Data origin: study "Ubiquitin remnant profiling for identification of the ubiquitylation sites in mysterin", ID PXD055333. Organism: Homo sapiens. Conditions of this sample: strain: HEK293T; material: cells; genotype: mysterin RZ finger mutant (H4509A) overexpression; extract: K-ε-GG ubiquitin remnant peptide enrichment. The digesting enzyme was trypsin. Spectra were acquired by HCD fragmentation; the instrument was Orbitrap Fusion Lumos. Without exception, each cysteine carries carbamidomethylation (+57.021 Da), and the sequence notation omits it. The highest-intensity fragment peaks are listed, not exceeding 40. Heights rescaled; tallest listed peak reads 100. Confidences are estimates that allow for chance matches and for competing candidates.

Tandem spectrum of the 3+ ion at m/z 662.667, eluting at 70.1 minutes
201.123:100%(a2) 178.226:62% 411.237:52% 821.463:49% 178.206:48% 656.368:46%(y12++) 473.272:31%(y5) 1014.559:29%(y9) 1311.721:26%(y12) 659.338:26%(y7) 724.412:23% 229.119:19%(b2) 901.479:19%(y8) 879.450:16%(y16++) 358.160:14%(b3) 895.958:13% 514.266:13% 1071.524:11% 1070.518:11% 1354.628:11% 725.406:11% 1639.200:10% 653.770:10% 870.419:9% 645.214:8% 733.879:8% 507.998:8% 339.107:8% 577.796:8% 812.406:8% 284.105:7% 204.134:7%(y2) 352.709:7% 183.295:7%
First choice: DIEAMDPSILK[GG]GEPATGK (strong, 90%)
Protein match: Vesicle-fusing ATPase (NSF, P46459) | Position in protein: 151-168 | Taxon: Homo sapiens | Precursor neutral mass: 1984.979 Da | Order taken from the database: D1-I2, A4-D6, P7-I9, G12-E13, P14-T16, G17-K18